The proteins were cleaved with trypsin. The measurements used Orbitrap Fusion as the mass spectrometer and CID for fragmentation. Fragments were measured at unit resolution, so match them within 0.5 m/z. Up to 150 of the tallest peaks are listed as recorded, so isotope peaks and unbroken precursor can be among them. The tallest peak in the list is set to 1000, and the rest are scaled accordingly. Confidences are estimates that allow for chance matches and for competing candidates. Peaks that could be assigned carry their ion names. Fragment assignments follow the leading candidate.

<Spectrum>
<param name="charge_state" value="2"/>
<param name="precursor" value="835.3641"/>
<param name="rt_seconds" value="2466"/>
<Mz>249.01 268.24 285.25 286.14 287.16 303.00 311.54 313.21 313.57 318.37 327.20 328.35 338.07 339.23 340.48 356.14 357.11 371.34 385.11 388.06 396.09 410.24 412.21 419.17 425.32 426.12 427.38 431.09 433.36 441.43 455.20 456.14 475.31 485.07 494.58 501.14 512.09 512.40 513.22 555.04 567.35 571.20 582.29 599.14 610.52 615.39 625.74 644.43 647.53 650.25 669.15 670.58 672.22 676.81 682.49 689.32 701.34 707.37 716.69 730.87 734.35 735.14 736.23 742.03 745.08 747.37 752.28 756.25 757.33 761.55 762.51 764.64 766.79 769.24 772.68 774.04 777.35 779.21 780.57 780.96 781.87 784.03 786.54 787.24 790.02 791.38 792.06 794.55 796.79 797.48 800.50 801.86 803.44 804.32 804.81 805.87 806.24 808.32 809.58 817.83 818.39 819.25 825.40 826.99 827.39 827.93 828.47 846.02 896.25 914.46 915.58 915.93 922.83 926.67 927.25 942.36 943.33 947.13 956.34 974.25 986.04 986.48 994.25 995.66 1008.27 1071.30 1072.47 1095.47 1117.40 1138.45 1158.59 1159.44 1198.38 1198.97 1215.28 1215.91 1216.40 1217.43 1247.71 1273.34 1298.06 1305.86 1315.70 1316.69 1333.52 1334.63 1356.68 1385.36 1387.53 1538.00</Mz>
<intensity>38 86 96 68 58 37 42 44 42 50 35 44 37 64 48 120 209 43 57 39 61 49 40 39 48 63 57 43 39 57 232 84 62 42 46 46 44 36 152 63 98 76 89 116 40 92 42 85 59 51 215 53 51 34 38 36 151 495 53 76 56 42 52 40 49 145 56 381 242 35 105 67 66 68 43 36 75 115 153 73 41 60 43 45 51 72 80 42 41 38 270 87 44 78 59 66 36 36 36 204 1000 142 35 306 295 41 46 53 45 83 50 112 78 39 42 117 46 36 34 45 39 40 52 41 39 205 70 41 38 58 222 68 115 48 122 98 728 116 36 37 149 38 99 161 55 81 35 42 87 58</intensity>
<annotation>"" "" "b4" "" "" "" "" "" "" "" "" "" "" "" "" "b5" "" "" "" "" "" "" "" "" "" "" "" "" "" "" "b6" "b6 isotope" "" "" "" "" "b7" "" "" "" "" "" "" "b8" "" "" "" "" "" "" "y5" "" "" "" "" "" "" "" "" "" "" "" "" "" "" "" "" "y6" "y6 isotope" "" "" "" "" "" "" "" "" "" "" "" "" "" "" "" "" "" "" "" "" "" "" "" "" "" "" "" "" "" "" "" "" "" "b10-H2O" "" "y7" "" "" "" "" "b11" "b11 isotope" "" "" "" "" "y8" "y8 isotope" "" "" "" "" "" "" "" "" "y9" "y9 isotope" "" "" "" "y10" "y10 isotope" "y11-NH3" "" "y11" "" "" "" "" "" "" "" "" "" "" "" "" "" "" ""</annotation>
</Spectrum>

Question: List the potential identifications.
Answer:
* AAAAAVGSEDASDESYR (high)

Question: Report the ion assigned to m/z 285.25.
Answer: The ion observed at m/z 285.25 is b4. It represents the first 4 residues (AAAA), charge 1+.